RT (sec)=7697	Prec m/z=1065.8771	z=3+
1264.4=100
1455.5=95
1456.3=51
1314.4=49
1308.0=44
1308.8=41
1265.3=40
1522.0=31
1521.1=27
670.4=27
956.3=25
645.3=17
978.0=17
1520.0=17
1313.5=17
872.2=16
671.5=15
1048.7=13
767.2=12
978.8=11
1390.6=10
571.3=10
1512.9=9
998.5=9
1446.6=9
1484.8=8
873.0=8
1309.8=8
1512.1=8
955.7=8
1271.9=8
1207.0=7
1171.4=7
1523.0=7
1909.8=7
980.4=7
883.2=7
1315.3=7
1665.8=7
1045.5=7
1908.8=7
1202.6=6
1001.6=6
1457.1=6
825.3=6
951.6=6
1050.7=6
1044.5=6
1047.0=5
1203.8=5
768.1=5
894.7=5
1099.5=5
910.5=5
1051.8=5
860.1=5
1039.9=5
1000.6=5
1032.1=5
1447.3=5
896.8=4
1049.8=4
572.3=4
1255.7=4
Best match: [TMTpro]-LYAQEYEFEADEDK[TMTpro]ADVPADIR
Match probability: 90%
Formula: C130[13C]14H217N29[15N]4O48
Calculated monoisotopic mass: 3194.5905 Da
Error: +5.9 ppm
Intensity explained: 17%
Protein: Proline-rich protein 12 (PRR12, Q9ULL5)
Protein positions: 1094-1115
Measured neutral mass: 3194.609 Da
Order not fixed by the main ion series: L1-Y2, A3-E7, F8-E9, A10-D11, E12-D13, K14-D16, P18-R22
Peak identities: 571.3 (y5), 572.3 (y5 13C), 645.3 (y9 2+), 670.4 (y6), 671.5 (y6 13C), 767.2 (y11 2+), 860.1 (y13 2+), 998.5 (y15 2+), 1308.0 (y20 2+), 1313.5 (b17 2+)

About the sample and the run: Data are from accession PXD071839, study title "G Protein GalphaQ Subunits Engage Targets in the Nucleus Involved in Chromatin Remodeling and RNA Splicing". Source organism: Homo sapiens. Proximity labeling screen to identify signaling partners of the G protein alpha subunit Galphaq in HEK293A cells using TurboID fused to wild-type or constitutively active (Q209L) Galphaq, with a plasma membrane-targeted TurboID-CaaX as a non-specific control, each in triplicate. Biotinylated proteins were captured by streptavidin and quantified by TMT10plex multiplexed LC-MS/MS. Sample details: strain: HEK293A; material: cells; extract: streptavidin pulldown of biotinylated proteins; multiplexed conditions: Galphaq(Q209L)-TurboID, Galphaq(wild type)-TurboID, TurboID-CaaX control. Proteins were digested with trypsin. Fragment spectra were generated by CID and measured on Orbitrap Fusion. The fragment scans are low resolution (about ±0.5 m/z).